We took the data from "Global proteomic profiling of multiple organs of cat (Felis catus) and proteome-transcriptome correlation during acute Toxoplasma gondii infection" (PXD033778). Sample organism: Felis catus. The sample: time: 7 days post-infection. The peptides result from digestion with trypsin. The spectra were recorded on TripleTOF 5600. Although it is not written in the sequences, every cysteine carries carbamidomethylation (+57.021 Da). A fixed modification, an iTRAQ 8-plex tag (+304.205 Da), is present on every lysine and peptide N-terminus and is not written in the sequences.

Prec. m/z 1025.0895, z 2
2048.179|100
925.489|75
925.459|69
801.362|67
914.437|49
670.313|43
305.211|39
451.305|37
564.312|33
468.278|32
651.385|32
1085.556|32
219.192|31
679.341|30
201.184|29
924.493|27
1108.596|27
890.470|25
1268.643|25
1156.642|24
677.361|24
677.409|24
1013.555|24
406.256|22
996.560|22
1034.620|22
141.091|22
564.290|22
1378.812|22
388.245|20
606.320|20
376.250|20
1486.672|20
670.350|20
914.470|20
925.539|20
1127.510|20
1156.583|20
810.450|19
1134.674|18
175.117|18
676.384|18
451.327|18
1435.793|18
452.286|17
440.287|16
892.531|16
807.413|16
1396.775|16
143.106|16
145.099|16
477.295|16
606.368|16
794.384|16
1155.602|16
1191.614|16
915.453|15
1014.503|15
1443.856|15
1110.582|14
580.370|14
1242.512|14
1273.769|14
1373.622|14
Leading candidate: TAEAVNFATLLYK (confidence 0.90)
Modified residues: only the fixed ones; Elemental formula: C81[13C]14H153N21[15N]2O26; Calculated monoisotopic mass: 2048.1768 Da; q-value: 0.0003; Protein: Ankyrin 1 (ANK1, A0ABI8A0S6); Position in protein: 1259-1271; Neutral mass: 2048.164 Da
Peak annotations: 305.21 whole tag, 406.26 b(1), 477.30 b(2), 1108.60 b(8), 1191.61 b(9)-H2O, 1273.77 y(8), 1435.79 b(11), 1443.86 y(10)